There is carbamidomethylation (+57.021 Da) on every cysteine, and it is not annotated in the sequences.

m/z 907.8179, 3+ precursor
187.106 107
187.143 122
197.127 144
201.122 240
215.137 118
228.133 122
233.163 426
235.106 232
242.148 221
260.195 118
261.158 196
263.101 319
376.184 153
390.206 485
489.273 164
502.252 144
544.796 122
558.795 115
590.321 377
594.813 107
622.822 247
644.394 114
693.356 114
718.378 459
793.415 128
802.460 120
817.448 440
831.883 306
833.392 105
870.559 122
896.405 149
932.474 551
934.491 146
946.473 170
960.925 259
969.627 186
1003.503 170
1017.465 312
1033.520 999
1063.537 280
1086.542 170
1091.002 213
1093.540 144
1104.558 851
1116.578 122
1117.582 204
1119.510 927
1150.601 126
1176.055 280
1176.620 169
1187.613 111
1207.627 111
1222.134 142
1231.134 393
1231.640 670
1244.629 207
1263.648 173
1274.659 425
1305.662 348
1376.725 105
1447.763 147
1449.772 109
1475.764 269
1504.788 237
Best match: IFPMGDRLYIGLAGLATDVQTVSQR (firm, 99%)
Modified residues: none
Chemical formula: C121H197N33O36S
Monoisotopic mass: 2720.4320 Da
Precursor error: -0.0 ppm
Explained intensity: 52%
Backbone bonds with an ion: 14 of 24
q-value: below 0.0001
Species: Sparus aurata
Measured neutral mass: 2720.432 Da
Order taken from the database: I1-F2, P3-Y9, I10-G11, S23-R25
Fragment assignments:
ion	m/z
internal-VS	187.106
internal-TV	201.122
internal-VQ	228.133
a2	233.163
internal-GLA	242.148
b2	261.158
y3	390.206
y4	489.273
y5	590.321
b10-18^2	594.813
y6	718.378
y7	817.448
y8	932.474
y9	1033.520
y10-18	1086.542
b9	1093.540
y10	1104.558
y23-18^2	1222.134
y23^2	1231.134
y23^2 M+1	1231.640
b11	1263.648
y12	1274.659
b12	1376.725
b13	1447.763
b14	1504.788

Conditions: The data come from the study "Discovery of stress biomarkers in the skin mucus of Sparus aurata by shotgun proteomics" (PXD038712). Biological source: Sparus aurata. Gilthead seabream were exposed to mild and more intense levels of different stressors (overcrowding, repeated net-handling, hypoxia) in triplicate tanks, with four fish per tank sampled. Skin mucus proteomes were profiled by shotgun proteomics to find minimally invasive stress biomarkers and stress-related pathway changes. The digestion used trypsin. Data were collected on Q Exactive.